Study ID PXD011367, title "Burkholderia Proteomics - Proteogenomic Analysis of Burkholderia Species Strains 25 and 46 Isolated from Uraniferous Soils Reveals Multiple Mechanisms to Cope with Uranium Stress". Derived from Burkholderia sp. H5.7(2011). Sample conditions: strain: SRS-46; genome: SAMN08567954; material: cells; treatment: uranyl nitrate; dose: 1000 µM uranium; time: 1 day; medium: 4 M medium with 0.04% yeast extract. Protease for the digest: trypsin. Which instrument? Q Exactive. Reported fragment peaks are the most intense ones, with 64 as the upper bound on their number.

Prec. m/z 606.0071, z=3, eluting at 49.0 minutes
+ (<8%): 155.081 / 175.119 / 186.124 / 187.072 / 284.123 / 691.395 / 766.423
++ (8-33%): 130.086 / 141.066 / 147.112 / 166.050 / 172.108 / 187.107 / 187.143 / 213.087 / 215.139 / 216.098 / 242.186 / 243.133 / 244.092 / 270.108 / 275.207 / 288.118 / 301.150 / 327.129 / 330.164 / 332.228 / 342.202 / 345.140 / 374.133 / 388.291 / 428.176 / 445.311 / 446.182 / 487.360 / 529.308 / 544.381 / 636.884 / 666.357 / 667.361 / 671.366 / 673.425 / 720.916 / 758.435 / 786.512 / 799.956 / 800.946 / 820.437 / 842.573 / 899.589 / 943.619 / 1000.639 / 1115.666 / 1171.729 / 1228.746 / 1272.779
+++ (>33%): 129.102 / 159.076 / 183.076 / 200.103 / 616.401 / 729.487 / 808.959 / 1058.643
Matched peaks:
m/z 129.102: y1-H2O
m/z 130.086: y1-NH3
m/z 141.066: internal-TG-H2O
m/z 147.112: y1
m/z 159.076: internal-TG
m/z 172.108: a2
m/z 183.076: b2-NH3
m/z 187.143: internal-TL-CO
m/z 200.103: b2
m/z 215.139: internal-TL
m/z 216.098: internal-GE(cam)-CO
m/z 242.186: internal-IK
m/z 243.133: internal-LE
m/z 244.092: internal-GE(cam)
m/z 270.108: internal-E(cam)T-H2O
m/z 275.207: y2
m/z 284.123: b3-NH3
m/z 288.118: internal-E(cam)T
m/z 301.150: b3
m/z 327.129: internal-TGE(cam)-H2O
m/z 330.164: internal-TLD
m/z 342.202: internal-LEV
m/z 345.140: internal-TGE(cam)
m/z 388.291: y3
m/z 487.360: y4
m/z 616.401: y5
m/z 720.916: y12-H2O^2+
m/z 729.487: y6
m/z 758.435: y13^2+
m/z 799.956: y14-H2O^2+
m/z 808.959: y14^2+
m/z 842.573: y7
m/z 943.619: y8
m/z 1058.643: y9
m/z 1171.729: y10
m/z 1272.779: y11
Proposed peptide: AQTGE(cam)TLDTLLEVIKK
Estimated probability: 0.70
Neutral mass: 1814.999 Da